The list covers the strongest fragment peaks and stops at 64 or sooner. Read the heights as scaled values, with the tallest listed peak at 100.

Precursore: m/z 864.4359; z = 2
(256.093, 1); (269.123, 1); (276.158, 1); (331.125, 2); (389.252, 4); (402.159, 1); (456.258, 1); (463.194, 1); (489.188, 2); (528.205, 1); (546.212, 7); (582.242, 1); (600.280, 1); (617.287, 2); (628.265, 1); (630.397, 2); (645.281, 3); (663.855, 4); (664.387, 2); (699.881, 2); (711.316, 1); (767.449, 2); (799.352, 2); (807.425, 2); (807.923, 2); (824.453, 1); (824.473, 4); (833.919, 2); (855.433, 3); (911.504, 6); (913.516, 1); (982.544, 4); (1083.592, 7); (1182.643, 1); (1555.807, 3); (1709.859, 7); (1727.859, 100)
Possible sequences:
#1 DGGTASGVTASGHQILTR (prob. 0.99)
Modified residues: none | Calculated monoisotopic mass: 1726.8598 Da | Error: -1.5 ppm | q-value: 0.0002 | Source protein: PEP-CTERM sorting domain-containing protein (Amuc_1333, B2UKN4) | Residues: 182-199 | Taxon: Akkermansia muciniphila
Annotation:
(256.093, 1) (n/a); (269.123, 1) (n/a); (276.158, 1) (n/a); (331.125, 2) (b4); (389.252, 4) (y3); (402.159, 1) (b5); (456.258, 1) (n/a); (463.194, 1) (n/a); (489.188, 2) (b6); (528.205, 1) (b7-H2O); (546.212, 7) (b7); (582.242, 1) (n/a); (600.280, 1) (n/a); (617.287, 2) (a8); (628.265, 1) (n/a); (630.397, 2) (y5); (645.281, 3) (b8); (663.855, 4) (y13++); (664.387, 2) (n/a); (699.881, 2) (n/a); (711.316, 1) (n/a); (767.449, 2) (y6); (799.352, 2) (b10-H2O); (807.425, 2) (n/a); (807.923, 2) (n/a); (824.453, 1) (n/a); (824.473, 4) (y7); (833.919, 2) (n/a); (855.433, 3) (prec-H2O++); (911.504, 6) (y8); (913.516, 1) (n/a); (982.544, 4) (y9); (1083.592, 7) (y10); (1182.643, 1) (y11); (1555.807, 3) (y16); (1709.859, 7) (n/a); (1727.859, 100) (prec)

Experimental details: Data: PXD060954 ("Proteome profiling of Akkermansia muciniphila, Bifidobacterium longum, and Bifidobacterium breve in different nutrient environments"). Organism of origin: Akkermansia muciniphila ATCC BAA-835. Experimental condition: strain: ATCC BAA-835; treatment: monoculture; medium: BHI base medium; material: cell pellet; time: 24 h. Enzyme used for proteolysis: trypsin. Instrument of acquisition: timsTOF Pro.